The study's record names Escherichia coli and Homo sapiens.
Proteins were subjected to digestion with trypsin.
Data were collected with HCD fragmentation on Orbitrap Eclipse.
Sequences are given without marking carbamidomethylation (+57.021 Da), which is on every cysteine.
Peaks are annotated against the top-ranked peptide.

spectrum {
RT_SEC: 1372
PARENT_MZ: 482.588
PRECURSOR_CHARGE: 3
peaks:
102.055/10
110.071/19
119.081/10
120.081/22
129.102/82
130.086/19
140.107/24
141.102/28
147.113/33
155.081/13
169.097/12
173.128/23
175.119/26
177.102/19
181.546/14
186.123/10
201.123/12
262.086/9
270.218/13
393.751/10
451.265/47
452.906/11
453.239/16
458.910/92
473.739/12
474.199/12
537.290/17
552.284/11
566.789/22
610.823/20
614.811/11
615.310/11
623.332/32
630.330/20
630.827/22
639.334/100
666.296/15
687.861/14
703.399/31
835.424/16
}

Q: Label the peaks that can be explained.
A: imm. F (120.081) | y1-H2O (129.102) | y1-NH3 (130.086) | a2 (141.102) | y1 (147.113) | b2 (169.097) | y6++ (393.751) | y7++ (451.265) | y12+++ (458.910) | PGFGD internal (474.199) | y9++ (537.290) | y10++ (610.823) | y11-H2O++ (630.330) | y11-NH3++ (630.827) | y11++ (639.334) | y12++ (687.861)

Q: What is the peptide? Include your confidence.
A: APGFGDN(deam)RKNQLK (probable, 90%); else APGFGDNRKN(deam)QLK (outside chance, 10%)